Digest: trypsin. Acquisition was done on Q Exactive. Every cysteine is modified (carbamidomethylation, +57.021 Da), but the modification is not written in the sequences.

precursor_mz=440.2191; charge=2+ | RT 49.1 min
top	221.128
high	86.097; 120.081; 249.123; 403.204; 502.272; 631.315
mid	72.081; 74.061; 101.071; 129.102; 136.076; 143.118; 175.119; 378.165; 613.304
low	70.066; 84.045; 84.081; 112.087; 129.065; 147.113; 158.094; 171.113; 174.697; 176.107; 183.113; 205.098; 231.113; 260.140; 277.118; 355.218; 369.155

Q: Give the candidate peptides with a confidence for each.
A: TFEVGNGR (confident)

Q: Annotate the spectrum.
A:
175.119	y1
403.204	y4
502.272	y5
631.315	y6
249.123	b2
378.165	b3
158.094	y1-NH3
613.304	y6-H2O
231.113	b2-H2O
74.061	a1
221.128	a2
277.118	int FE
72.081	Imm-V
84.045	Imm-E-H2O
112.087	Imm-R-NH3
120.081	Imm-F

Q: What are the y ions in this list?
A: y1, y4, y5 and y6.

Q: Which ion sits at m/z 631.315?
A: The peak at m/z 631.315 belongs to y6, i.e. the last 6 residues (EVGNGR), charge 1+.